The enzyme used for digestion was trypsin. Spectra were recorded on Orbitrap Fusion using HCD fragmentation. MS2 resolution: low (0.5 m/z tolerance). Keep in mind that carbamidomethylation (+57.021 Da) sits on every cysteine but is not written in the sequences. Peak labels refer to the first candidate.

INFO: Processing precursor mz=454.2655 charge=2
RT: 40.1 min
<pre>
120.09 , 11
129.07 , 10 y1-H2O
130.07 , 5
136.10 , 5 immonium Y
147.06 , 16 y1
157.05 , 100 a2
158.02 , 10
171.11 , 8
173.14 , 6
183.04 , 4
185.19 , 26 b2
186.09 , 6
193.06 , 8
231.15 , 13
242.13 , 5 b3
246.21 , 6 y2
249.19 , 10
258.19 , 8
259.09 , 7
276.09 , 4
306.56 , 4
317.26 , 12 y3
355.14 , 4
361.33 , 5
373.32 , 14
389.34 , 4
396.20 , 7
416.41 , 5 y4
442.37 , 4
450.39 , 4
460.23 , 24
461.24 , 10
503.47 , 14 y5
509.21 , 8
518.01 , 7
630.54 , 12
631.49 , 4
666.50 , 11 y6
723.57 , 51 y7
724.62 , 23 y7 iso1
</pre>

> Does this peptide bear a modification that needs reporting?
No.

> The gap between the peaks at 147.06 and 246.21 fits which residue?
The separation is 99.15, consistent with valine (V) at residue mass 99.07.

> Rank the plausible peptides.
ALGYSVAVK
Posterior probability: 99%

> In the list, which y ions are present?
y1, y2, y3, y4, y5, y6 and y7.